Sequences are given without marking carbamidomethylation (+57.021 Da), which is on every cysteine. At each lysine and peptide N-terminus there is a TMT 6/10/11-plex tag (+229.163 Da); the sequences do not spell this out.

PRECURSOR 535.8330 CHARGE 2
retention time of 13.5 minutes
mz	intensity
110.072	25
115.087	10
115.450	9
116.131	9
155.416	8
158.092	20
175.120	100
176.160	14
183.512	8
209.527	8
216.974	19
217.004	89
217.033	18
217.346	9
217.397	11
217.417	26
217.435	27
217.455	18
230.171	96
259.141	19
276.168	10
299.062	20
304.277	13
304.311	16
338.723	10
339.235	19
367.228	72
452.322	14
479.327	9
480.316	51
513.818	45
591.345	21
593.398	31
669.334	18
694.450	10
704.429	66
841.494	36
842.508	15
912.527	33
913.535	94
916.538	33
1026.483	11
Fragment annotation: 175.120: y1, 276.168: y2, 591.345: y5, 704.429: y6, 367.228: b1, 480.316: b2, 593.398: b3, 694.450: b4, 158.092: y1-17, 259.141: y2-17, 338.723: b4-18^2, 339.235: a1, 452.322: a2, 110.072: H immonium, 230.171: cleaved tag
Putative IDs:
1. HIITTTR | 99%
Mods: only the fixed ones
Explained intensity: 47%
Cleavages seen: 6 of 6
Protein: 3'(2'),5'-bisphosphate nucleotidase 1 (Bpnt1, Q9Z1N4)
Protein positions: 190-196
Measured neutral mass: 1069.651 Da
Order taken from the database: none

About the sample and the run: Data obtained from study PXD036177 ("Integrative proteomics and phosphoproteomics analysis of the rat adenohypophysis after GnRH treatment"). organism=Rattus norvegicus. Conditions of this sample: material: adenohypophysis; multiplexed conditions: negative control and GnRH (gonadorelin) treated. Proteins were subjected to digestion with trypsin. Fragmentation by HCD; spectra measured on Q Exactive HF.